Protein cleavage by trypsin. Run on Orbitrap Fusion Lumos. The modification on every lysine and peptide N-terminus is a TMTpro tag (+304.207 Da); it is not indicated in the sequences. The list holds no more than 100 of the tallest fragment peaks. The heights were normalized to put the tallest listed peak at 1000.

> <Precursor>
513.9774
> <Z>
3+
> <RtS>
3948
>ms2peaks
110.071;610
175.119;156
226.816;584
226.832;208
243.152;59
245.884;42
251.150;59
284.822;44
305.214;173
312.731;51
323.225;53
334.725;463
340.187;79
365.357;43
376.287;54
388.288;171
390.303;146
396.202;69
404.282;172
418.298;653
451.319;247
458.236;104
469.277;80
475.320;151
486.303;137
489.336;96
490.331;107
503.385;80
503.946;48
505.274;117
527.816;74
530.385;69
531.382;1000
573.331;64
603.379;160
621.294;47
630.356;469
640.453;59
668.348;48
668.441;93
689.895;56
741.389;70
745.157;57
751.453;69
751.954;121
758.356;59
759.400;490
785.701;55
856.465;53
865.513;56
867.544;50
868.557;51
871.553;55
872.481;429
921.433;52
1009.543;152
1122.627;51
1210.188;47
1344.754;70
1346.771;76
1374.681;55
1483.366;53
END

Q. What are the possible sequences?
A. IIHLEGSPLTR (prob. 85%); or LIHLEGSPLTR (prob. 15%)
These differ only by I and L, which have the same mass.

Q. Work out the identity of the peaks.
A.
- imm H, 110.07
- y1, 175.12
- internal IH, 251.15
- whole tag, 305.21
- b3(2+), 334.73
- a1, 390.30
- b1, 418.30
- y4-NH3, 469.28
- y4, 486.30
- a2, 503.39
- y9(2+), 505.27
- b7(2+), 527.82
- b2, 531.38
- y5, 573.33
- y6, 630.36
- b3, 668.44
- y7-H2O, 741.39
- y7, 759.40
- y8, 872.48
- y9, 1009.54
- y10, 1122.63

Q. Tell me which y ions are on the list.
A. y1, y4, y5, y6, y7, y8, y9 and y10.